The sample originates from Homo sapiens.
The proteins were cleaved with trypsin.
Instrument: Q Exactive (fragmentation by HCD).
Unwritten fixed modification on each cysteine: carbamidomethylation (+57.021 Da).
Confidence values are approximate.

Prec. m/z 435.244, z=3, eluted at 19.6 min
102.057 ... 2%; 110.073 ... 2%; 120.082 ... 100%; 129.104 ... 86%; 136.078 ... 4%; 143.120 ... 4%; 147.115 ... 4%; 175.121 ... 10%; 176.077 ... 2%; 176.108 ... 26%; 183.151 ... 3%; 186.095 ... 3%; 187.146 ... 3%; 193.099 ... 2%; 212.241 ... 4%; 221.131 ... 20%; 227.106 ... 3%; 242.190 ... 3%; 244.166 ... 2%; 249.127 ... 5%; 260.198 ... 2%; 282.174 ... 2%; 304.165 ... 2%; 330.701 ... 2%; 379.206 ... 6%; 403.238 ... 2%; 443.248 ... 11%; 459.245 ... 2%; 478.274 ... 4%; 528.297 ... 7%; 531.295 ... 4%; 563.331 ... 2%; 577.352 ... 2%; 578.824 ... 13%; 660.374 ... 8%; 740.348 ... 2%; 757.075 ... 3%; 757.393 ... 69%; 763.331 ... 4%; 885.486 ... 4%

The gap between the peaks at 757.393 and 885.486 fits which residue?
Observed 128.093, residue mass 128.095, matched to lysine (K).

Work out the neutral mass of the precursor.
1302.710 Da; that is (m/z − 1.00728) times 3.

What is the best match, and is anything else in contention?
FTGLKPEQVER (secure)

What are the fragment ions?
mz,ion
175.121,y1 +R
304.165,y2 +E
403.238,y3 +V
531.295,y4 +Q
757.393,y6 +PE
885.486,y7 +K
443.248,y7 2+
528.297,y9 2+ +GL
578.824,y10 2+ +T
249.127,b2 +FT
221.131,a2
227.106,int PE
242.190,int LK
102.057,E immonium
120.082,F immonium